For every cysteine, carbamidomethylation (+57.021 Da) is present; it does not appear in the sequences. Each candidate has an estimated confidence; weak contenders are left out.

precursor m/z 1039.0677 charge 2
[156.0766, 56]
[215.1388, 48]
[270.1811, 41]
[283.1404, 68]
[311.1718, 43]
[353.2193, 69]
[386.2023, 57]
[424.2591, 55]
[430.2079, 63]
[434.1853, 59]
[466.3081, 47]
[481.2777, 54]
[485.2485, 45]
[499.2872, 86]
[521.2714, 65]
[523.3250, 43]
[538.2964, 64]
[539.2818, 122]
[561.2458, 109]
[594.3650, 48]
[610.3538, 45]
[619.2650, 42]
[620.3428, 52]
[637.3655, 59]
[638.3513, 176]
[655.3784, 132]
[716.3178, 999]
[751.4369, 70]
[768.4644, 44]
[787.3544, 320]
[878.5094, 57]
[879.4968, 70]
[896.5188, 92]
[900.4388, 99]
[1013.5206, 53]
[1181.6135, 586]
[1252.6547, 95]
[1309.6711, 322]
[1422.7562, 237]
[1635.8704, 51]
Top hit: GVLTANVLGAPALLAPGQFMH
P(correct): 0.99
Elemental formula: C95H153N25O25S; Calculated monoisotopic mass: 2076.1190 Da; Termini: one end was not made by the enzyme; Order taken from the database: G1-L3, T4-A5, N6-V7, P11-A12, G17-Q18, F19-M20
Peak identities: 156.08 y1; 434.19 y3; 619.27 y5; 716.32 y6; 787.35 y7; 900.44 y8; 1013.52 y9; 1181.61 y11; 1252.65 y12; 1309.67 y13; 1422.76 y14; 1635.87 y16; 270.18 b3; 655.38 b7; 768.46 b8; 896.52 b10; 353.22 b4-H2O; 424.26 b5-H2O; 538.30 b6-H2O; 539.28 b6-NH3; 637.37 b7-H2O; 638.35 b7-NH3; 751.44 b8-NH3; 878.51 b10-H2O; 879.50 b10-NH3; 215.14 int. LT; 283.14 int. PGQ; 386.20 int. TANV; 430.21 int. PGQF; 561.25 int. PGQFM

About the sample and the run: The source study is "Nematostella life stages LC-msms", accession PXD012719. Sample organism: Nematostella vectensis. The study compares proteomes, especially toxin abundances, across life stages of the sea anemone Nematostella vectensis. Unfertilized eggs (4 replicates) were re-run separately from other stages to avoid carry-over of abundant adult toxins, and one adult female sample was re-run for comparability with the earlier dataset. The protein sample was treated with trypsin for digestion. The spectra come from Q Exactive, and fragmentation was by HCD.